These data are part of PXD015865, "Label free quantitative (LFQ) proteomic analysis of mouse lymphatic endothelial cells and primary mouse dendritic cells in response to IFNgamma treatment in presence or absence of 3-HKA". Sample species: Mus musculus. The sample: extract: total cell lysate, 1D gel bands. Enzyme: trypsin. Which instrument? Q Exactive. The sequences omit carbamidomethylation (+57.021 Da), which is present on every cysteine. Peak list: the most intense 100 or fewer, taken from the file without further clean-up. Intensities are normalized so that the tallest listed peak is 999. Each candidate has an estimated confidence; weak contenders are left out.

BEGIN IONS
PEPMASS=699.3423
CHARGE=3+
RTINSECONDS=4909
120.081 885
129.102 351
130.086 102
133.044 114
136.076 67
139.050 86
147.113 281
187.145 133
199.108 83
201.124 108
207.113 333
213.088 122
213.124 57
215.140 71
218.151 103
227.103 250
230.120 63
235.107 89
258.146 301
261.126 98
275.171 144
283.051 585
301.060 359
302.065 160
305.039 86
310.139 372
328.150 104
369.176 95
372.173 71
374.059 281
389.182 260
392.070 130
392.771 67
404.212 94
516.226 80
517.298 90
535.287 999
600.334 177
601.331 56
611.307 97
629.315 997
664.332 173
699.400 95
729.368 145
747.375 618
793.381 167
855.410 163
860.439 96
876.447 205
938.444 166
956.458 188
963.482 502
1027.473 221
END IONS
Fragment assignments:
120.08,imm. F
129.10,y1-H2O
130.09,y1-NH3
147.11,y1
201.12,y2-NH3
218.15,y2
258.15,b2
310.14,PET-H2O internal
328.15,PET internal
369.18,b3-H2O
404.21,y4
516.23,b4
517.30,y5
600.33,y6-CH4SO
611.31,b5-H2O
629.32,b5
664.33,y6
793.38,y7
855.41,b7
876.45,y8-CH4SO
938.44,b8-H2O
956.46,b8
963.48,y9-CH4SO
1027.47,y9
Call: KEEEIPETISFEM[Oxidation]LDAAK
Estimated probability: 99%
Lower-ranked matches: none close
PTMs: oxidation on M13
Monoisotopic mass: 2095.0031 Da
Intensity explained: 51%
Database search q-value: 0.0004
Protein match: Protein FAM162A (Fam162a, Q9D6U8)
Residues whose order the peaks leave open: K1-E2, P6-E7, S10-F11, D15-A16